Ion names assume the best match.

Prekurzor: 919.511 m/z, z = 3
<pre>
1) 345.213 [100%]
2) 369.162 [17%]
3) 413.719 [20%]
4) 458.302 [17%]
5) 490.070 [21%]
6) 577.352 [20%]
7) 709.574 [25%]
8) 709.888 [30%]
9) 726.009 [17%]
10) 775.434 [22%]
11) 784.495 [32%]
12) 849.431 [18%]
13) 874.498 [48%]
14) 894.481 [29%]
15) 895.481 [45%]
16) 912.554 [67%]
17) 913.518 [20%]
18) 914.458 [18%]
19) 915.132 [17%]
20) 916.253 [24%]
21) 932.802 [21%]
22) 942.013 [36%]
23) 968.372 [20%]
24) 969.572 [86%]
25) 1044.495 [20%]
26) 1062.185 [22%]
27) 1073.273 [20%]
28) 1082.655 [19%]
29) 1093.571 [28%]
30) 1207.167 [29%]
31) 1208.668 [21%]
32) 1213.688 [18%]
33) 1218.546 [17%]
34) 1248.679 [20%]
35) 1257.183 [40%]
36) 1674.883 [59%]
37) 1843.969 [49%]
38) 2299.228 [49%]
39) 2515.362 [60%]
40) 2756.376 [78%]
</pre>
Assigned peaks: 345.213 (y3), 458.302 (y4), 784.495 (y7), 912.554 (y9), 969.572 (y10), 1082.655 (y11), 577.352 (y12++), 942.013 (y19++), 775.434 (b7), 874.498 (b8), 1213.688 (b11), 1674.883 (b16), 894.481 (b17++), 1093.571 (b22++), 2299.228 (b23), 1257.183 (b25++), 1248.679 (b25-NH3++), 913.518 (precursor-H2O+++)
Peptide candidates: {"VEVYKGVVPIEFGADALGGAVNLITPK": 0.90}
PTMs: none
Species: Flavobacterium johnsoniae
Observed mass: 2755.511 Da
Residues whose order the peaks leave open: V1-V7, P9-E11, F12-D15, G19-A20, V21-N22, P26-K27

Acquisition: The sample was taken from Flavobacterium johnsoniae. The sample: medium: CYE medium. Digestion was done with trypsin. MS/MS acquired on timsTOF Pro.